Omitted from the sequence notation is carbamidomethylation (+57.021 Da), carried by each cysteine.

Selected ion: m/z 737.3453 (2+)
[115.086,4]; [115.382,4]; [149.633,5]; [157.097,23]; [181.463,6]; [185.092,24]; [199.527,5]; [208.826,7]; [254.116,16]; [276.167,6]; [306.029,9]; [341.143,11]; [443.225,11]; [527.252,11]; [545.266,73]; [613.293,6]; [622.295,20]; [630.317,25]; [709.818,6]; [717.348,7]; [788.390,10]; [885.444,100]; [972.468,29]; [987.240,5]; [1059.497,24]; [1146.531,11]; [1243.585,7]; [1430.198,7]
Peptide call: ETPSSSPASPQETR
Chance of being right: 99%
Mods: none
Mass error: +1.2 ppm
Intensity explained: 64%
Cleavages seen: 9 of 13
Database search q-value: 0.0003
Species: Homo sapiens
Precursor neutral mass: 1472.676 Da
Matched peaks: internal-PS-CO 157.097, internal-PS 185.092, y2+ 276.167, y8++ 443.225, y5-NH3+ 613.293, y12++ 622.295, y5+ 630.317, y6+ 717.348, y7+ 788.390, y8+ 885.444, y9+ 972.468, y10+ 1059.497, y11+ 1146.531, y12+ 1243.585

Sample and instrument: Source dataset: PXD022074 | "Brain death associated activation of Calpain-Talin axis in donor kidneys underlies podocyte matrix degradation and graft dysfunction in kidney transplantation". Derived from Homo sapiens. Sample conditions: run type: fraction series; material: kidney cortex biopsy, pooled; fraction: gel slice 08. The digest was prepared with trypsin. These spectra were measured on Q Exactive HF.